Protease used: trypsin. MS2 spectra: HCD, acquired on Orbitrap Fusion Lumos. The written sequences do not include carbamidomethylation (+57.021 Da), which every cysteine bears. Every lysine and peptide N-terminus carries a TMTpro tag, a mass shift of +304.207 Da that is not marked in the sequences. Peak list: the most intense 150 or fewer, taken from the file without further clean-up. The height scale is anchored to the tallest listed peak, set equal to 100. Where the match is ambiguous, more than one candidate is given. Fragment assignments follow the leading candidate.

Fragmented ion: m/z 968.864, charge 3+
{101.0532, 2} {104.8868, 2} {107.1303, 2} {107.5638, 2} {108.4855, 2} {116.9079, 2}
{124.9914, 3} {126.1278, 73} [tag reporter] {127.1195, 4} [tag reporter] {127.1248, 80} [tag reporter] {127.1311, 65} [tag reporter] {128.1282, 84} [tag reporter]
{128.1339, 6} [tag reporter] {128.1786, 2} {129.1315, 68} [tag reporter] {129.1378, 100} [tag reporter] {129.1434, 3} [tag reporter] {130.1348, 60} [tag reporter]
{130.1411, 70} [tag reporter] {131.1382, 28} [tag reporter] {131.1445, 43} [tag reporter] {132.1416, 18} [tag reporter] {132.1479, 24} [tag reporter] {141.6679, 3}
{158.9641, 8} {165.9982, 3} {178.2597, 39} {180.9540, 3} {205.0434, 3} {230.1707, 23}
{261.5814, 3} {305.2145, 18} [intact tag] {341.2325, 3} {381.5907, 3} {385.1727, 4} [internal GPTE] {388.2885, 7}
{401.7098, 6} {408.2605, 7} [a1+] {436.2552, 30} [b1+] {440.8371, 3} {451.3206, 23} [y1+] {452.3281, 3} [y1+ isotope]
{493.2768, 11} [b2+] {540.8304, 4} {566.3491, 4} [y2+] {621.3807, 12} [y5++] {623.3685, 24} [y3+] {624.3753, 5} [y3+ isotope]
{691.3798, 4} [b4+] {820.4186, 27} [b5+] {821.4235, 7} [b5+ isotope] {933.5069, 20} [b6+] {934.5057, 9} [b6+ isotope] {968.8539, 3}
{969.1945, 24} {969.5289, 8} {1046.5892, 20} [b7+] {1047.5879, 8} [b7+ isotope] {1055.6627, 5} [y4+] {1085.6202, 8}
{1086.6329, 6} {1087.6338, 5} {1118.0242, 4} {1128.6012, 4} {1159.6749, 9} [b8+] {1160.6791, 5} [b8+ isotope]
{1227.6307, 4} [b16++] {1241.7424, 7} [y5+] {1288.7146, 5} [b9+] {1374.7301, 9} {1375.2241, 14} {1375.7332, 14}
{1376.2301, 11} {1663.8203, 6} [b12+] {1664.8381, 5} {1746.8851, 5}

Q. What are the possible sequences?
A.
  MGPTELLIEMEDWKGDK [0.99]

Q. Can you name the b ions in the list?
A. b1, b2, b4, b5, b6, b7, b8, b9, b12 and b16.

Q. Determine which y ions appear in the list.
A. y1, y2, y3, y4 and y5.

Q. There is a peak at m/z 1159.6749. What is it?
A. The ion at m/z 1159.6749 is b8+, corresponding to the first 8 residues (MGPTELLI), charge 1+.

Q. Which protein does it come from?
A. Fibrinogen beta chain (Fgb, Q8K0E8), residues 325 to 341.